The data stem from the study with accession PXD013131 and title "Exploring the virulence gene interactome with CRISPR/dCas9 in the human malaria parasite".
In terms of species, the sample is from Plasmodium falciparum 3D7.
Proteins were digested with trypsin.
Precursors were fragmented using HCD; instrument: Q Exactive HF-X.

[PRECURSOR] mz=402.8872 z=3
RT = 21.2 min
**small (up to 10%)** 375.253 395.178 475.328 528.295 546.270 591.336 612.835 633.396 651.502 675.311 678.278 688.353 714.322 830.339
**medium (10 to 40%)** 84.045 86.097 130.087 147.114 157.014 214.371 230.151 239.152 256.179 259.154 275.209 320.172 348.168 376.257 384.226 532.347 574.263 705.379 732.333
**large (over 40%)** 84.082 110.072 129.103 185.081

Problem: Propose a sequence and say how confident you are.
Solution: (-17.03)-QVHPETGVTKK
ID confidence: 0.99
Other candidates: nothing close

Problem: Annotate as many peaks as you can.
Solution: a1 84.05, imm. K-NH3 84.08, imm. H 110.07, y1-H2O 129.10, y1-NH3 130.09, y1 147.11, internal-TK 230.15, y2 275.21, a3 320.17, b3 348.17, y3 376.26, y4 475.33, y5 532.35, a5 546.27, b5 574.26, y6 633.40, b6 675.31, b7-H2O 714.32, b7 732.33

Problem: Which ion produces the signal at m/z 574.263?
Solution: m/z 574.263 is due to b5, that is, the first 5 residues (QVHPE), charge 1+.